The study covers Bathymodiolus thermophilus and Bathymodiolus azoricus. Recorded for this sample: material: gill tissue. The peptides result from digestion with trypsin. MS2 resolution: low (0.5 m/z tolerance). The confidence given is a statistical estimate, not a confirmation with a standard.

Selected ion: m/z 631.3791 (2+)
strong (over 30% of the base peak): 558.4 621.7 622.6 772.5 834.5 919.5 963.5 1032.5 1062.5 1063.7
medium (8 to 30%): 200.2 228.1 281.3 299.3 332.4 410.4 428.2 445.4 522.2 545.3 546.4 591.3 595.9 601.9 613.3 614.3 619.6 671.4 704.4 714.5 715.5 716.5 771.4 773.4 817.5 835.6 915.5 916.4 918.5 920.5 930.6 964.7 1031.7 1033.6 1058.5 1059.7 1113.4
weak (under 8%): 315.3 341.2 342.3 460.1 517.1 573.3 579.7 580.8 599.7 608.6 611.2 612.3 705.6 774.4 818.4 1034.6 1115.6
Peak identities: 200.2 b2 | 299.3 b3 | 315.3 y3-NH3 | 428.2 b4 | 445.4 y4 | 558.4 y5 | 573.3 b5-H2O | 591.3 b5 | 595.9 y10(2+) | 622.6 parent-H2O(2+) | 671.4 y6 | 704.4 b6 | 705.6 b6 M+1 | 817.5 b7 | 818.4 b7 M+1 | 834.5 y7 | 835.6 y7 M+1 | 930.6 b8 | 963.5 y8 | 964.7 y8 M+1 | 1062.5 y9 | 1063.7 y9 M+1 | 1115.6 b10
What it could be:
- AKVEYIILQGK | 99%
Mods: none | Elemental formula: C59H100N14O16 | Calculated mass: 1260.7442 Da | Precursor error: -0.4 ppm | Explained intensity: 49% | Bond coverage: 9 of 10 | Measured neutral mass: 1260.744 Da | Stretches of unproven order: Q9-G10